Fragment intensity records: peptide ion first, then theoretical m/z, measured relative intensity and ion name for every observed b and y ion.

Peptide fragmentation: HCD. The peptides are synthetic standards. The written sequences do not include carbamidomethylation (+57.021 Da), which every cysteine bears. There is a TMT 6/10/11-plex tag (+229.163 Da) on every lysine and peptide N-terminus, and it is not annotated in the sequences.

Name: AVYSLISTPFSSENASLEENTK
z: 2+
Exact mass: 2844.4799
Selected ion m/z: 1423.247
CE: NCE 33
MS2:
301.207|2200 b1
376.276|2000 y1
400.276|3899 b2
477.323|1600 y2
563.339|3301 b3
591.366|2400 y3
650.371|4199 b4
720.409|2300 y4
763.455|7500 b5
849.452|2000 y5
876.539|10000 b6
891.441|400 y14++
962.536|1400 y6
963.571|4500 b7
1049.568|1700 y7
1064.619|3201 b8
1120.605|700 y8
1234.648|1600 y9
1308.740|400 b10
1363.690|600 y10
1450.722|600 y11
1537.754|700 y12
1781.875|2300 y14
1882.923|400 y15
1969.955|700 y16

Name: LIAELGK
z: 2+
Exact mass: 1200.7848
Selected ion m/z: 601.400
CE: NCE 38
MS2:
343.254|10000 b1
376.276|1600 y1
433.297|3999 y2
456.338|4299 b2
527.375|2100 b3
546.381|3201 y3
656.418|3101 b4
675.424|1700 y4
746.461|3799 y5
769.502|1300 b5
826.524|500 b6
859.545|3101 y6

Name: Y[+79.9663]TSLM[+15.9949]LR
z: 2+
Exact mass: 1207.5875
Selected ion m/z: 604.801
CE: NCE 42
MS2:
175.119|10000 y1
288.203|2600 y2
473.200|1600 b1
574.248|1200 b2
661.280|3201 b3
774.364|3601 b4
921.399|500 b5

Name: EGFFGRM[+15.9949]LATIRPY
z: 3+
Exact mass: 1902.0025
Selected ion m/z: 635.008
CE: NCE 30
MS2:
182.081|500 y1
279.134|10000 y2
359.213|1500 b1
416.234|500 b2
435.235|700 y3
462.250|6001 b6++
490.765|500 y8++
535.768|700 b7++
548.319|1700 y4
563.303|3201 b3
592.310|500 b8++
627.829|900 b9++
649.367|3101 y5
678.353|1700 b10++
710.371|1500 b4
720.404|3501 y6
734.895|900 b11++
767.393|800 b5
833.488|1500 y7
980.523|600 y8

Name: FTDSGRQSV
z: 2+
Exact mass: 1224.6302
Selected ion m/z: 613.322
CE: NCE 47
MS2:
118.086|1700 y1
205.118|1500 y2
333.177|600 y3
377.239|3999 b1
447.238|2200 b6++
478.286|2500 b2
489.278|500 y4
511.267|300 b7++
546.299|600 y5
554.783|300 b8++
593.313|10000 b3
633.331|7700 y6
680.345|2700 b4
737.367|2600 b5
748.358|700 y7
849.406|1200 y8
893.468|300 b6

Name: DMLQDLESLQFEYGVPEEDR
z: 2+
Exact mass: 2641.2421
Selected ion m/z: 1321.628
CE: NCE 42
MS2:
175.119|5098 y1
290.146|1801 y2
345.197|10000 b1
419.188|1300 y3
476.238|5601 b2
548.231|100 y4
589.322|2800 b3
645.284|2800 y5
717.380|1500 b4
744.352|400 y6
801.374|800 y7
832.407|5400 b5
945.491|800 b6
964.437|900 y8
1074.534|800 b7
1093.480|200 y9
1161.566|500 b8
1240.548|200 y10
1274.650|100 b9
1568.723|200 y13

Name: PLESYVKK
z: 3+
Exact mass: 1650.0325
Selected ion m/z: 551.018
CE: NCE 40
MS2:
376.276|10000 y1
416.805|615 y3++
440.307|1692 b2
498.336|769 y4++
541.852|2461 y5++
569.350|3538 b3
606.374|2153 y6++
638.389|1230 b7++
656.382|2153 b4
662.916|1384 y7++
733.534|1538 y2
819.445|2461 b5
832.602|1077 y3
918.513|1846 b6
995.665|769 y4
1082.697|1384 y5
1211.740|769 y6
1275.771|461 b7
1324.824|769 y7

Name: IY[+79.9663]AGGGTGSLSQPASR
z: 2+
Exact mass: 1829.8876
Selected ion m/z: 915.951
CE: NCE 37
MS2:
175.119|5098 y1
262.151|1600 y2
333.188|500 y3
343.254|8999 b1
430.241|10000 y4
558.299|2500 y5
586.284|4800 b2
645.331|2700 y6
657.321|2600 b3
714.343|1600 b4
758.416|1600 y7
771.364|1700 b5
828.385|1500 b6
845.448|1600 y8
902.469|2400 y9
929.433|500 b7
986.455|600 b8
1003.517|1100 y10
1060.538|1100 y11
1073.487|300 b9
1117.560|1600 y12
1174.581|3701 y13
1186.571|400 b10
1245.618|3601 y14
1273.603|400 b11
1401.661|900 b12
1488.648|2200 y15
1656.783|1000 b15

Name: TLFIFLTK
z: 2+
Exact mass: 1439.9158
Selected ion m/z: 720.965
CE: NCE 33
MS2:
331.218|8799 b1
376.276|9502 y1
444.302|7402 b2
477.323|6099 y2
590.407|10000 y3
591.370|9399 b3
704.454|6802 b4
737.476|9902 y4
850.560|4600 y5
964.607|1400 b6
997.628|2000 y6
1065.655|1300 b7

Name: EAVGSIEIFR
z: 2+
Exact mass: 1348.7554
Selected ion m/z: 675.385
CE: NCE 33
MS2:
175.119|10000 y1
322.187|900 y2
359.213|6602 b1
430.250|4700 b2
435.271|6401 y3
529.318|4099 b3
564.314|500 y4
586.340|3501 b4
673.372|4299 b5
677.398|500 y5
764.430|500 y6
786.456|2900 b6
821.452|4099 y7
915.498|9902 b7
920.520|2300 y8
991.557|4399 y9
1028.583|3201 b8
1175.651|1500 b9